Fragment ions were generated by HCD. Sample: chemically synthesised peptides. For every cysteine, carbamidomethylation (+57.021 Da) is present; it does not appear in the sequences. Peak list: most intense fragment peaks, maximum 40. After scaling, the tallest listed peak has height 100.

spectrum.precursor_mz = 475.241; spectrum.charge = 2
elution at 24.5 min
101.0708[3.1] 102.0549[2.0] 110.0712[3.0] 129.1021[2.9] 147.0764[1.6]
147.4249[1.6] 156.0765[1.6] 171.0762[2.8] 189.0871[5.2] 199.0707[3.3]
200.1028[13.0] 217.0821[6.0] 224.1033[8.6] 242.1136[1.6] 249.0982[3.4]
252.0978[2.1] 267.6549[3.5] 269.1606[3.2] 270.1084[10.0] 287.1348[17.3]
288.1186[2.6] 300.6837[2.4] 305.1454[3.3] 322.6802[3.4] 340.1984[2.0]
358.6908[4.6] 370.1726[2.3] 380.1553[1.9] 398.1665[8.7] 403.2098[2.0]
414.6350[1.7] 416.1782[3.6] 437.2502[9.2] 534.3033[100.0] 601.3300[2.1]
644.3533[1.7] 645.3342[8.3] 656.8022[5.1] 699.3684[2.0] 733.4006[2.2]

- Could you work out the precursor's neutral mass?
  From (m/z − 1.00728) × 2 we get 948.467 Da.

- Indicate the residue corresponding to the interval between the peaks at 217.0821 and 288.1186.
  The residue mass of alanine (A) is 71.0371, which matches the gap of 71.0365.

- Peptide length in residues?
  Number of residues: 9.

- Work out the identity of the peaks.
  101.0708 [immonium Q] | 102.0549 [a1] | 110.0712 [immonium H] | 189.0871 [a2] | 199.0707 [b2-18] | 200.1028 [internal AQ] | 217.0821 [b2] | 267.6549 [y5^2] | 269.1606 [y2] | 270.1084 [b3-18] | 287.1348 [internal SAQ] | 288.1186 [b3] | 340.1984 [y3] | 358.6908 [y7-17^2] | 398.1665 [b4-18] | 403.2098 [internal PPAH] | 416.1782 [b4] | 437.2502 [y4] | 534.3033 [y5] | 645.3342 [y6-17] | 733.4006 [y7]

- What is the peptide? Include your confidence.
  ESAQPPAHL
Confidence in the match: 0.99

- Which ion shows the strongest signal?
  m/z 534.3033 is due to y5, that is, the last 5 residues (PPAHL), charge 1+.

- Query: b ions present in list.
  b2, b3 and b4.

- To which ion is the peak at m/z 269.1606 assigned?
  The peak at m/z 269.1606 belongs to y2, i.e. the last 2 residues (HL), charge 1+.

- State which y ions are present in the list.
  y2, y3, y4, y5 and y7.